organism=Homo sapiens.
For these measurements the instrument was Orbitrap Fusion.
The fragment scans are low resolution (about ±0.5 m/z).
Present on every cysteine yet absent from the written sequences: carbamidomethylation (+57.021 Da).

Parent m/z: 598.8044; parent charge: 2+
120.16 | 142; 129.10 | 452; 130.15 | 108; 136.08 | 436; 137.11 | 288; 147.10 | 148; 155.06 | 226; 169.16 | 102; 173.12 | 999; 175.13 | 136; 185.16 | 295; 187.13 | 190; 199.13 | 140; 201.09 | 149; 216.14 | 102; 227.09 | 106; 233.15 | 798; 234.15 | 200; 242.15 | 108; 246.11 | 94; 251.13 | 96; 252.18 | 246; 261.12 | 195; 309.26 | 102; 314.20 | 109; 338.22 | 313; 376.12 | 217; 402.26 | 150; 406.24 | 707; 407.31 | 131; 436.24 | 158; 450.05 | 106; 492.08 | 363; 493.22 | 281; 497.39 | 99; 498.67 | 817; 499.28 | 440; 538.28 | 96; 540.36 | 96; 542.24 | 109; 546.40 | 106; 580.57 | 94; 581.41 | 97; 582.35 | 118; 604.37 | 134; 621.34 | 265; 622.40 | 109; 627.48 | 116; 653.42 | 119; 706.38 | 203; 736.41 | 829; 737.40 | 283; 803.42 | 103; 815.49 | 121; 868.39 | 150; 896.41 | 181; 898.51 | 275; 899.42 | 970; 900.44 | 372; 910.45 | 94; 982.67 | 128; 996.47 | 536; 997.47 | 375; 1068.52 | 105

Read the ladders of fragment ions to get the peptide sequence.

From precursor m/z 598.8044 and charge 2+, the neutral mass comes to 1195.594 Da.

With water plus a proton (19.018) as the starting point, the y ladder from the C-terminus reads:
y ion 155.06: +136.04 = a stretch that the mass alone does not identify
y ion 252.18: +97.12 = P
y ion 309.26: +57.08 = G
y ion 406.24: +96.98 = P
y ion 621.34: +215.10 = a gap that fits K/Q + S, or N + T (order open)
y ion 736.41: +115.07 = D
y ion 899.42: +163.01 = Y
y ion 996.47: +97.05 = P
MH+ minus the last y ion: 200.13 = a gap that fits A + E, or L/I + S, or T + V (order open)

These singly charged ions give only part of the sequence: [200.13 Da]PYD[215.10 Da]PGP[136.04 Da].

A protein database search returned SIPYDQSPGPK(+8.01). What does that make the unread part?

200.13: SI, 200.116 by calculation
215.10: QS, 215.091 by calculation
136.04: K(+8.01), 136.109 by calculation
Its calculated mass is 1195.596 Da, and the precursor gives 1195.594.

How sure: 0.99
Fragment annotation: 136.08 (immonium Y), 155.06 (y1+), 173.12 (a2+), 201.09 (b2+), 252.18 (y2+), 309.26 (y3+), 406.24 (y4+), 407.31 (y4+ 13C), 498.67 (y9++), 621.34 (y6+), 622.40 (y6+ 13C), 736.41 (y7+), 737.40 (y7+ 13C), 899.42 (y8+), 900.44 (y8+ 13C), 996.47 (y9+), 997.47 (y9+ 13C)